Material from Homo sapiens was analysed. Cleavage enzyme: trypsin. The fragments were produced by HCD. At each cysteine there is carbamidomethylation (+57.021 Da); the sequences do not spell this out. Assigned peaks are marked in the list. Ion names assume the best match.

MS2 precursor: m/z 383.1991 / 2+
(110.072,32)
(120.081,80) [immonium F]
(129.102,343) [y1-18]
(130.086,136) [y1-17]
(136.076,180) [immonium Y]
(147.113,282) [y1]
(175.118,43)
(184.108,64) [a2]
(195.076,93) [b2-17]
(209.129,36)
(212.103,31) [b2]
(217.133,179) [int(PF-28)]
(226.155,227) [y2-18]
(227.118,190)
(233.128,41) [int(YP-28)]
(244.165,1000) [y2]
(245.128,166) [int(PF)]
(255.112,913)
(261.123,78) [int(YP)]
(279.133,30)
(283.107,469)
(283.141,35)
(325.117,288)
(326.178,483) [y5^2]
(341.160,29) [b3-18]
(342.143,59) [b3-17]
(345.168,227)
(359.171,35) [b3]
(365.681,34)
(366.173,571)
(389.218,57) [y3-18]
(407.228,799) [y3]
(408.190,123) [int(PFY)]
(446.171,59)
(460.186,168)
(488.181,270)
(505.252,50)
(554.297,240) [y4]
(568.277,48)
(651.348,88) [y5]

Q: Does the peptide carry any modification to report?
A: No modification to report.

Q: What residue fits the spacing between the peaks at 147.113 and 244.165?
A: Between the peaks lies a gap of 97.052, matching proline (P), for which the residue mass is 97.053.

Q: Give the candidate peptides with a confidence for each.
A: NPFYPK - 99%

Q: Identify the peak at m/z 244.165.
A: m/z 244.165 is assigned as y2, that is, the last 2 residues (PK), charge 1+.